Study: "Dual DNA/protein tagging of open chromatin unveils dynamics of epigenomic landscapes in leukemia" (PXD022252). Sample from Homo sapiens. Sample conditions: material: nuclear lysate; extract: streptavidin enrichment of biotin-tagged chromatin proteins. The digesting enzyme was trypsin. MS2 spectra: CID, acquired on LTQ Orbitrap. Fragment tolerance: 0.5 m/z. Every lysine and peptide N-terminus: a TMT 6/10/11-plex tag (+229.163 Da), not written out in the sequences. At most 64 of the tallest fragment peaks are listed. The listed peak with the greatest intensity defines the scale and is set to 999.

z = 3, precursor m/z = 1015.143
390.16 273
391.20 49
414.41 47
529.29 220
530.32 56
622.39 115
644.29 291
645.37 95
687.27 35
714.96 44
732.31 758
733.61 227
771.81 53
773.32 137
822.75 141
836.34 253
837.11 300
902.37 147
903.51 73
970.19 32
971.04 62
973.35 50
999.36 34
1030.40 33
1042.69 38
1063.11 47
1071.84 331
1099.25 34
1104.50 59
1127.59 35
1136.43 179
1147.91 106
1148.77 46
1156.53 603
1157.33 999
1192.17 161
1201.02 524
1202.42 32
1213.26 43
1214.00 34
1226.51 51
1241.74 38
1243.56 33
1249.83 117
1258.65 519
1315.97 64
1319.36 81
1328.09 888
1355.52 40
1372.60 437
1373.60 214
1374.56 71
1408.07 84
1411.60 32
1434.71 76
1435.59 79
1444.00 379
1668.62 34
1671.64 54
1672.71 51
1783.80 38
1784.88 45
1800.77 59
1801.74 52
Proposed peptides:
  ALDDEEAGGRPAMEPGNGSLDLGGDSAGR	very strong
PTMs: only the fixed ones
Chemical formula: C120[13C]4H200N37[15N]O49S
Monoisotopic mass: 3042.4152 Da
Explained intensity: 64%
Bonds covered: 17 of 28
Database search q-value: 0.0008
Species: Homo sapiens
Termini: one end was not made by the enzyme
Stretches of unproven order: A1-D3, G8-R10, P11-A12, P15-N17, G18-S19, G24-D25, S26-G28
Marked peaks: 1328.09 is b25^2+; 732.31 is y8; 1156.53 is b21^2+; 1201.02 is y25^2+; 1372.60 is y15; 1071.84 is y23^2+; 644.29 is b4; 390.16 is y4; 836.34 is b14^2+; 529.29 is b3; 1373.60 is y15 M+1; 1136.43 is y24^2+; 902.37 is b6; 773.32 is b5; 622.39 is b10^2+; 1147.91 is b21-H2O^2+ or b21-NH3^2+; 645.37 is b4 M+1; 1435.59 is b28^2+; 903.51 is b6 M+1; 1104.50 is y12; 1800.77 is y19; 530.32 is b3 M+1; 1671.64 is b14; 771.81 is b13^2+; 1801.74 is y19 M+1; 1672.71 is b14 M+1; 1226.51 is b10-NH3; 973.35 is b7; 391.20 is y4 M+1; 1784.88 is y19-NH3 M+1; 1213.26 is b22^2+; 1241.74 is b23^2+; 1783.80 is y19-NH3; 1042.69 is b19^2+; 687.27 is y15^2+; 1099.25 is b20^2+; 1243.56 is b10; 1411.60 is b12